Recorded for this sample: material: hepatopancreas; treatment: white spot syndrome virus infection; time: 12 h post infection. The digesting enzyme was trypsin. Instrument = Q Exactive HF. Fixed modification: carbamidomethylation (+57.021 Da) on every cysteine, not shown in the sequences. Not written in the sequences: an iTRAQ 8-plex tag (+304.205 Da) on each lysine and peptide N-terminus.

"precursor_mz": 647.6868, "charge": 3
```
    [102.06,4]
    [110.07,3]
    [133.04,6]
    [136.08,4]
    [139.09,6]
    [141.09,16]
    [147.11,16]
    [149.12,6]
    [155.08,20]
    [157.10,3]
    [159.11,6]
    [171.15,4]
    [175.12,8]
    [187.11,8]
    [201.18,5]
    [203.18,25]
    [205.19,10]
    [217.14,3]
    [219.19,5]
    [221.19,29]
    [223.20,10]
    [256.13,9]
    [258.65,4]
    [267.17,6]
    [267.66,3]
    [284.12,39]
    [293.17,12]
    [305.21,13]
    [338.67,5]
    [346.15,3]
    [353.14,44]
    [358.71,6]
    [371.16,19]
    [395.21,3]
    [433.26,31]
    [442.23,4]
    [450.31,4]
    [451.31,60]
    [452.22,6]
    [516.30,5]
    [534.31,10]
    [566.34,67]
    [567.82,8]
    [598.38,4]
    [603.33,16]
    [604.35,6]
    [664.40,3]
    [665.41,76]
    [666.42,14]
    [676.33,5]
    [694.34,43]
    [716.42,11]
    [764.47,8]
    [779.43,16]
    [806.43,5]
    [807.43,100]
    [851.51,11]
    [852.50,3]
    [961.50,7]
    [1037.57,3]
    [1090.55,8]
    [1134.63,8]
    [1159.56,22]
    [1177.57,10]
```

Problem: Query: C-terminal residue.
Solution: Residue: lysine (K).

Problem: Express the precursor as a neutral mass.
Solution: First m/z − 1.00728, then × 3: 1940.039 Da.

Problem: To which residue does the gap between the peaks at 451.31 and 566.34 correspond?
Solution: The gap amounts to 115.03; the matching residue is aspartate (D) at residue mass 115.03.

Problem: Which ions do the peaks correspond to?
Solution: {"102.06": "imm(E)", "133.04": "imm(C(cam))", "155.08": "int. PG", "159.11": "int. SV-CO", "187.11": "int. SV", "284.12": "int. PGE", "371.16": "int. PGES", "433.26": "b1", "451.31": "y1", "516.30": "b2-H2O", "534.31": "b2", "566.34": "y2", "567.82": "y8^2+", "665.41": "y3", "676.33": "b3-H2O", "694.34": "b3", "764.47": "y4", "779.43": "a4", "807.43": "b4", "851.51": "y5", "961.50": "b6", "1037.57": "y7", "1090.55": "b7", "1159.56": "b8-H2O", "1177.57": "b8"}

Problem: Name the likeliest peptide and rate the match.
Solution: QTCLPGESVVDK
Match probability: 99%
Other possibilities: -

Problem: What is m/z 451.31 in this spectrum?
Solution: You are looking at y1 at m/z 451.31, which corresponds to the last residue (K), charge 1+.

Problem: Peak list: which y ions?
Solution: y1, y2, y3, y4, y5, y7 and y8.